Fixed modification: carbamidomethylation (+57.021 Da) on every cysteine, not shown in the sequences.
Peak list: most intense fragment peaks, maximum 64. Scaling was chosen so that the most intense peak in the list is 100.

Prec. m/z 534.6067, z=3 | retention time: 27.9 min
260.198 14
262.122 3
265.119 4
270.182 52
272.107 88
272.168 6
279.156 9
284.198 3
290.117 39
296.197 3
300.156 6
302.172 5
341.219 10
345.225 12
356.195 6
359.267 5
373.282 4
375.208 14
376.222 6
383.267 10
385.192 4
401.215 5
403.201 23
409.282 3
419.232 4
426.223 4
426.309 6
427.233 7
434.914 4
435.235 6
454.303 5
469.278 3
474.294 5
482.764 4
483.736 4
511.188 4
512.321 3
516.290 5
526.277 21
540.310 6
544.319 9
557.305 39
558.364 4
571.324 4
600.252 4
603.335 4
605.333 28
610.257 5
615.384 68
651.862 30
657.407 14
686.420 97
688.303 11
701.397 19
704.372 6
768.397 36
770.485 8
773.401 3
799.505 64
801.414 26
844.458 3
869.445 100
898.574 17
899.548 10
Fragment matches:
m/z 557.305: y5
m/z 801.414: y7
m/z 345.225: y3
m/z 688.303: b7
m/z 279.156: y5^2
m/z 704.372: y6
m/z 401.215: y7^2
ID: GAHTTYGLPFPDGLR
Confidence: low, 45%
Close rivals: something unlisted (low, 55%)

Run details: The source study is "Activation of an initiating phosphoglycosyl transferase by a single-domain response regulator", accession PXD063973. Organism: Myxococcus xanthus DK 1622. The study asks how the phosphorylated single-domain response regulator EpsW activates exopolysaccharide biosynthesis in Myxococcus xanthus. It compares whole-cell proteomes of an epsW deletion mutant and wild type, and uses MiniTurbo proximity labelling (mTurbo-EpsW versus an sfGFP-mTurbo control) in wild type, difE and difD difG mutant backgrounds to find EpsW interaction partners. Experimental condition: strain: DK1622 background; material: cells. Digestion of the proteins employed trypsin. Instrument: Orbitrap Exploris 480; fragmentation: HCD.